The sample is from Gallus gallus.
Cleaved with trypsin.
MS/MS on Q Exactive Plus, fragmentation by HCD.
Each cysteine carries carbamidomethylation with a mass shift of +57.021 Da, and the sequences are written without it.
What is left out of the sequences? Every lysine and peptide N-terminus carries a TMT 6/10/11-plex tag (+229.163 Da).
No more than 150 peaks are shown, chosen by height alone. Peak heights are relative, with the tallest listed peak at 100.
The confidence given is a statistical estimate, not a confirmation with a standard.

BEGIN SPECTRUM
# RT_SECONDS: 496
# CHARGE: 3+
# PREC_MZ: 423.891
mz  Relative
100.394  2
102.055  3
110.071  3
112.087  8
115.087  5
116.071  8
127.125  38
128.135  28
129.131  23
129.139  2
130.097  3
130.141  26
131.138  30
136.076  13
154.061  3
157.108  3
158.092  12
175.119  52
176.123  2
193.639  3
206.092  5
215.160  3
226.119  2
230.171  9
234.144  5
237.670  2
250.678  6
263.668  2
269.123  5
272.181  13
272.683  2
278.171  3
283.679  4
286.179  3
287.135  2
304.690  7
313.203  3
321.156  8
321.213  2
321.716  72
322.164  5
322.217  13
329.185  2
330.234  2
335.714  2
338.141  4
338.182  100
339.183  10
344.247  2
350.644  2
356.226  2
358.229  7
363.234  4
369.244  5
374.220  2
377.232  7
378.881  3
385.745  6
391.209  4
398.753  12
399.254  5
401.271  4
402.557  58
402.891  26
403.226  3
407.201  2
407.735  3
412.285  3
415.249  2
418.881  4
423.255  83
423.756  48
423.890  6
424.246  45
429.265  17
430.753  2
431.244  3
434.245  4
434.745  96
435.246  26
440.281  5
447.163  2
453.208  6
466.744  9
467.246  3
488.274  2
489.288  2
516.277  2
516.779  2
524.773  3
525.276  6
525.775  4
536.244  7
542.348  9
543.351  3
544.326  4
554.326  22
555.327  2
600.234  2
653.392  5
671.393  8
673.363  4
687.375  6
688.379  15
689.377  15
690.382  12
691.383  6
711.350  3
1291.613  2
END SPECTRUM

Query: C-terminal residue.
Arginine, written R.

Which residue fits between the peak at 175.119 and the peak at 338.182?
A difference of 163.063 is observed; it matches tyrosine (Y), residue mass 163.063.

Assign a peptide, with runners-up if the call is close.
RANVM[Oxidation]DYR (prob. 0.99)

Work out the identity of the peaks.
175.119,y1
338.182,y2
453.208,y3
193.639,b1++
286.179,b3++
335.714,b4++
466.744,b6++
157.108,y1-H2O
158.092,y1-NH3
321.156,y2-NH3
536.244,y4-CH4SO
440.281,b2-NH3
554.326,b3-NH3
653.392,b4-NH3
402.557,precursor-CH4SO+++
423.890,precursor+++
112.087,Imm-R-NH3
136.076,Imm-Y
230.171,cleaved tag
127.125,tag reporter
128.135,tag reporter
129.131,tag reporter
129.139,tag reporter
130.141,tag reporter
131.138,tag reporter
176.123,y1 isotope
339.183,y2 isotope
402.891,precursor-CH4SO+++ isotope
403.226,precursor-CH4SO+++ 2nd isotope
467.246,b6++ isotope
555.327,b3-NH3 isotope

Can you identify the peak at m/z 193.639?
That peak, m/z 193.639, is b1++: the first residue (R), charge 2+.

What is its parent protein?
Ovotransferrin (P02789), residues 594 to 601 (other genes whose proteins hold it: 2).

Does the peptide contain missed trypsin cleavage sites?
Count: 1. Location: after R1.

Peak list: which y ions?
y1, y2 and y3.